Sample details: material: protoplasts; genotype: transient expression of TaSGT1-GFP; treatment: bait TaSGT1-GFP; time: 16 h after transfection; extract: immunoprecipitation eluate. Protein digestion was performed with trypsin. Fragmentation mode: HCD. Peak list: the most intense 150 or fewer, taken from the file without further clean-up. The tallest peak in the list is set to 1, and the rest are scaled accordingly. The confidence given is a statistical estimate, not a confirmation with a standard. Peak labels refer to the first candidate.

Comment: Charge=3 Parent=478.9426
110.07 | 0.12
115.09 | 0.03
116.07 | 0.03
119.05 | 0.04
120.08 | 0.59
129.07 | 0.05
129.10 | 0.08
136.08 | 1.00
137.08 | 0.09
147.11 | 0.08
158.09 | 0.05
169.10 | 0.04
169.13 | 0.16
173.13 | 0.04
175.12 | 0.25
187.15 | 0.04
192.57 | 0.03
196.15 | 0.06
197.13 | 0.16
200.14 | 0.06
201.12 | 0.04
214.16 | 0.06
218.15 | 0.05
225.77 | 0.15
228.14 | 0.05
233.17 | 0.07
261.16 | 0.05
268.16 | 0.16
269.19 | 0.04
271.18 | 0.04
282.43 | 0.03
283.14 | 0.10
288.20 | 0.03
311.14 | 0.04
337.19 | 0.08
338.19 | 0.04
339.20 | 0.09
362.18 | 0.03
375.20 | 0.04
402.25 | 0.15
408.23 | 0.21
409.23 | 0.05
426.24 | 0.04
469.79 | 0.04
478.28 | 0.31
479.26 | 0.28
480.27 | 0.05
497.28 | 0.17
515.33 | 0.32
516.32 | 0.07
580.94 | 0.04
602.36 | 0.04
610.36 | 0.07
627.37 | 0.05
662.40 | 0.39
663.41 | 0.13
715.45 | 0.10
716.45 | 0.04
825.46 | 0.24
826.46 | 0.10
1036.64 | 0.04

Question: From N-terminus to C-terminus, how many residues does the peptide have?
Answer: The peptide has 13 residues.

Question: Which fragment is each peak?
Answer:
mz,ion
120.08,immonium F
136.08,immonium Y
137.08,immonium Y 13C
158.09,y1-NH3
169.13,a2
175.12,y1
197.13,b2
200.14,internal LN-CO
228.14,internal LN
233.17,internal FL-CO
261.16,internal FL
268.16,b3
271.18,y2-NH3
283.14,internal YF-CO
288.20,y2
311.14,internal YF
339.20,b4
375.20,internal FLN
402.25,y3
408.23,b5-H2O
409.23,b5-H2O 13C
426.24,b5
497.28,b6
515.33,y4
610.36,b7
662.40,y5
663.41,y5 13C
825.46,y6

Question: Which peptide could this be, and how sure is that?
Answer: PVAASAIYFLNLR
P(correct): 0.99
Other candidates: none close